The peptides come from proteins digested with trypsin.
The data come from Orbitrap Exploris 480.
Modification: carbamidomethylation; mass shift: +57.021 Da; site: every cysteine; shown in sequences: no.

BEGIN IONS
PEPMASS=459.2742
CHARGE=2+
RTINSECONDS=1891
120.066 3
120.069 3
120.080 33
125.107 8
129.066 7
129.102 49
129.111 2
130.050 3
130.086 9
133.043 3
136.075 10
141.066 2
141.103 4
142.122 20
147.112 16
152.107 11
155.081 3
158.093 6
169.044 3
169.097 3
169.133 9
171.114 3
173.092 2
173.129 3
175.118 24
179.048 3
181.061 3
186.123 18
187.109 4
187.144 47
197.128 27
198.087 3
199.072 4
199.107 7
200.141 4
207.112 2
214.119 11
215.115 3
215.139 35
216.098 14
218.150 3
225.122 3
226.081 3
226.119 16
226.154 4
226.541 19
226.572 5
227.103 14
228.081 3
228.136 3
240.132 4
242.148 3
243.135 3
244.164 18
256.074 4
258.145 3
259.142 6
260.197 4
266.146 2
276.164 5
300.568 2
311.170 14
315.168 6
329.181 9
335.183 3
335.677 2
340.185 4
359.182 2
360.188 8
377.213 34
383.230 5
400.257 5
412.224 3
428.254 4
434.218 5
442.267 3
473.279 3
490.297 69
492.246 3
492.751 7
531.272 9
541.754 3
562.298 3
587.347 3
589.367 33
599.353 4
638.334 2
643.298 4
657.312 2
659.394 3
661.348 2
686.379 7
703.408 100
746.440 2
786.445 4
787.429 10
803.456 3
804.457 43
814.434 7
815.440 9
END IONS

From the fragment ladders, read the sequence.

At charge 2+, a precursor m/z of 459.2742 gives a neutral mass of 916.534 Da.

Start at 19.018 (water plus a proton) and follow the y series from the C-terminus:
y1 175.118: +156.100 = R
y2 276.164: +101.046 = T
y3 377.213: +101.049 = T
y4 490.297: +113.084 = L/I
y5 589.367: +99.070 = V
y6 703.408: +114.041 = N
y7 804.457: +101.049 = T
From the final y ion to the whole peptide (MH+): 113.08 = L/I

From the N-terminus, the b series, with one proton (1.007) as its origin:
b2 215.139: +214.132 = a gap that could be L/I + T
b3 329.181: +114.042 = N
b4 428.254: +99.073 = V

Peptide: LTNVITTR | calculated mass: 916.534 Da. Note that the steps do not separate L from I.

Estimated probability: 99%
Fragment assignments: y1-NH3 158.09 | y1 175.12 | internal NV-CO 186.12 | a2 187.14 | b2-H2O 197.13 | internal TN-H2O 198.09 | internal NV 214.12 | b2 215.14 | internal TN 216.10 | y2-NH3 259.14 | y2 276.16 | b3-H2O 311.17 | internal TNV 315.17 | b3 329.18 | y3-NH3 360.19 | y3 377.21 | a4 400.26 | b4 428.25 | y4 490.30 | y5 589.37 | y6-NH3 686.38 | y6 703.41 | y7-H2O 786.45 | y7-NH3 787.43 | y7 804.46